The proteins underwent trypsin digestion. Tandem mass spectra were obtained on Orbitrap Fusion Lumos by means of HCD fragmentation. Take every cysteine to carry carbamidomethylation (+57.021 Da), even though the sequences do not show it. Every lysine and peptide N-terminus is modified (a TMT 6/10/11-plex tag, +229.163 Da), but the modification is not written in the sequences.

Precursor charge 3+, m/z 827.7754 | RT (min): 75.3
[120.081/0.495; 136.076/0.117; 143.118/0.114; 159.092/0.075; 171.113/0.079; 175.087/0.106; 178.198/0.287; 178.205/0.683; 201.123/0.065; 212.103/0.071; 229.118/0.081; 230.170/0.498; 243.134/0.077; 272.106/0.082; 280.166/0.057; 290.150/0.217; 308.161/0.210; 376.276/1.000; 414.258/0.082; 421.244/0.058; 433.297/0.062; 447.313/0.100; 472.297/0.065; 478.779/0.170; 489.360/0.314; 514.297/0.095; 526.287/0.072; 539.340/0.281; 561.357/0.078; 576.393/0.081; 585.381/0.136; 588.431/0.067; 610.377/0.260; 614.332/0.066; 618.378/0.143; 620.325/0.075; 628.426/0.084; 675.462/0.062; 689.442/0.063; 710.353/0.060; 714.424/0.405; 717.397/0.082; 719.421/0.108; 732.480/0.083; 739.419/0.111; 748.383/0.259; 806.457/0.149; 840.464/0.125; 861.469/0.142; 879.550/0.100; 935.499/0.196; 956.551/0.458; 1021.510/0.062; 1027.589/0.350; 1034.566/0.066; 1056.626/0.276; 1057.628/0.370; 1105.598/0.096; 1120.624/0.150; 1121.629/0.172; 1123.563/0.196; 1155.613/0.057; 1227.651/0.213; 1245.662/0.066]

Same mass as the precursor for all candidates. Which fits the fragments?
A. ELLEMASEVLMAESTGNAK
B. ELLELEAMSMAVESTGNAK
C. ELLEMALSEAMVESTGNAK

Option B. Count the b and y ions that match: 10 for A, 15 for B and 12 for C.

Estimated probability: 0.90
Peak annotations: {"y1+": 376.276, "tag ion": 230.170, "b6+": 956.551, "b4+": 714.424, "b7+": 1027.589, "b9-H2O+": 1227.651, "y7+": 935.499, "y6+": 806.457, "y4+": 618.378, "b3+": 585.381, "y5+": 719.421, "y2+": 447.313, "y9+": 1105.598, "y3+": 561.357, "b9+": 1245.662, "y8+": 1034.566, "b2+": 472.297}